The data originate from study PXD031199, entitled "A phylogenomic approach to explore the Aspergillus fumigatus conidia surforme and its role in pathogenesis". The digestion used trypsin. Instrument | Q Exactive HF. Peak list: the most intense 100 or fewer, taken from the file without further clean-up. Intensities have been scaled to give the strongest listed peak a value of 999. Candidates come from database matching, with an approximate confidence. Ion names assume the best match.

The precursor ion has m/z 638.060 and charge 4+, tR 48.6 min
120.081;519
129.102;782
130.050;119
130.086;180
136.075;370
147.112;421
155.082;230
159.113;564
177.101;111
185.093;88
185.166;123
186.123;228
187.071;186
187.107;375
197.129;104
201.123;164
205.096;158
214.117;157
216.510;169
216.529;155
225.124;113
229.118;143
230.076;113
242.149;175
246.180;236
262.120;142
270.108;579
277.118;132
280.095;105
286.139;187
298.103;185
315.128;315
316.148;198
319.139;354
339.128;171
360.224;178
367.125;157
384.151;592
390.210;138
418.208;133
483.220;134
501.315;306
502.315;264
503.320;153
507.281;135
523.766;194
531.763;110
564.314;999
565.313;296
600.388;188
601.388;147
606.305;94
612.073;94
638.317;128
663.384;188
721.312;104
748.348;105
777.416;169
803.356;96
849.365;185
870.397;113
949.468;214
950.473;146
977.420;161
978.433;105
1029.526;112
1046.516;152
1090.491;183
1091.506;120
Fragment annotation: 564.314 = y5, 129.102 = y1-H2O, 384.151 = internal PGDN, 270.108 = internal PGD, 159.113 = a2, 120.081 = imm(F), 147.112 = y1, 187.107 = b2, 319.139 = internal GFN, 315.128 = internal QEG, 565.313 = y5 isotope, 246.180 = y2, 949.468 = y9, 316.148 = b3, 523.766 = y10++, 663.384 = y6, 286.139 = internal EGV, 849.365 = b7, 1090.491 = b9, 130.086 = y1-NH3, 360.224 = y3, 777.416 = y7, 977.420 = b8, 1046.516 = y10, 950.473 = y9 isotope, 483.220 = internal PGDNV, 418.208 = internal NVGF, 721.312 = b6
Shortlist:
1) SVEMHHQQLQEGVPGDNVGFNVK, 99%
PTMs: none; Chemical formula: C109H169N33O36S; Measured neutral mass: 2548.211 Da